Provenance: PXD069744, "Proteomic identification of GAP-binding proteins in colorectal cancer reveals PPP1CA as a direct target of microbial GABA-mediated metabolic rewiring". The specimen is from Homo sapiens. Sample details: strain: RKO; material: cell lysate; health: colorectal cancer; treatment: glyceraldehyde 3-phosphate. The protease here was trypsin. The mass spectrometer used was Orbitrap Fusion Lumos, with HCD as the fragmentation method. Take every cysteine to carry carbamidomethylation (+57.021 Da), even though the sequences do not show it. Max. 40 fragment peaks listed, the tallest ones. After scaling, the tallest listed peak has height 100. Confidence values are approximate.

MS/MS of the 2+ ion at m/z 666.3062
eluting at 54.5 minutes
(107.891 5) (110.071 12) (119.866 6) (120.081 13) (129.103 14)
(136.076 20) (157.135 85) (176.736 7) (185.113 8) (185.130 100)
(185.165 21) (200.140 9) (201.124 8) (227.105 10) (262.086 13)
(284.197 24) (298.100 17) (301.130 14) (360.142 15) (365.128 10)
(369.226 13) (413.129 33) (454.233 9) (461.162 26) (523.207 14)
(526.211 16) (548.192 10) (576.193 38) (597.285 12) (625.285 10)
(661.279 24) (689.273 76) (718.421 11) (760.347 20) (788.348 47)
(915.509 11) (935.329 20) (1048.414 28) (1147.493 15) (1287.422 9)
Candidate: ALVLDCHYPED (99%)
Modifications: only the fixed ones | Chemical formula: C58H86N14O20S | Precursor mass error: +8.6 ppm | Bond coverage: 5 of 10 | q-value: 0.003 | Protein: Complement component 1 Q subcomponent-binding protein, mitochondrial (C1QBP, Q07021) | Protein's organism: Homo sapiens
Explained peaks:
(107.891 5) [?] (110.071 12) [imm. H] (119.866 6) [?] (120.081 13) [?] (129.103 14) [?]
(136.076 20) [imm. Y] (157.135 85) [a2] (176.736 7) [?] (185.113 8) [?] (185.130 100) [b2]
(185.165 21) [?] (200.140 9) [?] (201.124 8) [?] (227.105 10) [?] (262.086 13) [?]
(284.197 24) [b3] (298.100 17) [?] (301.130 14) [?] (360.142 15) [y3] (365.128 10) [?]
(369.226 13) [?] (413.129 33) [int DCH] (454.233 9) [?] (461.162 26) [int CHY] (523.207 14) [y4]
(526.211 16) [int LDCH] (548.192 10) [?] (576.193 38) [int DCHY] (597.285 12) [?] (625.285 10) [?]
(661.279 24) [?] (689.273 76) [?] (718.421 11) [?] (760.347 20) [?] (788.348 47) [?]
(915.509 11) [?] (935.329 20) [y7] (1048.414 28) [y8] (1147.493 15) [y9] (1287.422 9) [?]